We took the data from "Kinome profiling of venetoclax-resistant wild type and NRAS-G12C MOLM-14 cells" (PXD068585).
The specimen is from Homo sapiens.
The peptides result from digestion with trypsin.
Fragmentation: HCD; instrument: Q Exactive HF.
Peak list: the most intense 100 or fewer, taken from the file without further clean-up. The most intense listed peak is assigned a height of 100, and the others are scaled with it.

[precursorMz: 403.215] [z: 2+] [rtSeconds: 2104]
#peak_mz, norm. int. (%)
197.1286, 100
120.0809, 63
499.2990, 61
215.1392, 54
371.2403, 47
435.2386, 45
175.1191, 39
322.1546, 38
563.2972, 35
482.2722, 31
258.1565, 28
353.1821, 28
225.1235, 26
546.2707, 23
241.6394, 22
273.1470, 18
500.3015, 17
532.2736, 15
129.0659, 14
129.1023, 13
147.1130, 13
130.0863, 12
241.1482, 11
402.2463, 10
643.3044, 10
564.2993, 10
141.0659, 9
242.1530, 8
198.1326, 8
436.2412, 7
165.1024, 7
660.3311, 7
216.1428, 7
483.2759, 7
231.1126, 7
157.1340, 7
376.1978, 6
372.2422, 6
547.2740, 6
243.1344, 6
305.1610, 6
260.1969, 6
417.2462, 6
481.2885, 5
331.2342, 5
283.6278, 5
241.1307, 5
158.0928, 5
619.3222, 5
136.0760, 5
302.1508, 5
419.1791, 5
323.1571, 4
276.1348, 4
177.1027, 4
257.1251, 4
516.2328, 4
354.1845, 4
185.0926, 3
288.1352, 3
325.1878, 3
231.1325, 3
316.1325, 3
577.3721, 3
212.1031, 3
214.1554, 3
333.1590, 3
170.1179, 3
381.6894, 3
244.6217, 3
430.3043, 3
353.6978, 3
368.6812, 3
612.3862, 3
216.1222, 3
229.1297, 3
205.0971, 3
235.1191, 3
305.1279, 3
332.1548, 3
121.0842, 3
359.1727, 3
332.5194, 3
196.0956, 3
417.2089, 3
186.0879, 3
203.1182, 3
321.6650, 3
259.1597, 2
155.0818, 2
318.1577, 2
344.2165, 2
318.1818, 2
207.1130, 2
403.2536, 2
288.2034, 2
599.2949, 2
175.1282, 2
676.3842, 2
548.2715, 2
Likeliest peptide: EIGALM(+15.99)R (prob. 99%)
Monoisotopic mass: 804.4164 Da; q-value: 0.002; Protein's organism: Homo sapiens; Neutral mass: 804.415 Da; Residues whose order the peaks leave open: G3-A4
Interpreted peaks:
499.2990 y5-CH4SO
215.1392 a2
371.2403 y3-CH4SO
435.2386 y3
175.1191 y1
322.1546 y2
563.2972 y5
258.1565 y2-CH4SO
353.1821 b4-H2O
225.1235 b2-H2O
546.2707 y5-NH3
500.3015 y5-CH4SO+i
564.2993 y5+i
436.2412 y3+i
216.1428 a2+i
372.2422 y3-CH4SO+i
547.2740 y5-NH3+i
243.1344 b2
158.0928 y1-NH3
323.1571 y2+i
354.1845 b4-H2O+i
612.3862 y6-CH4SO
305.1279 y2-NH3
259.1597 y2-CH4SO+i
676.3842 y6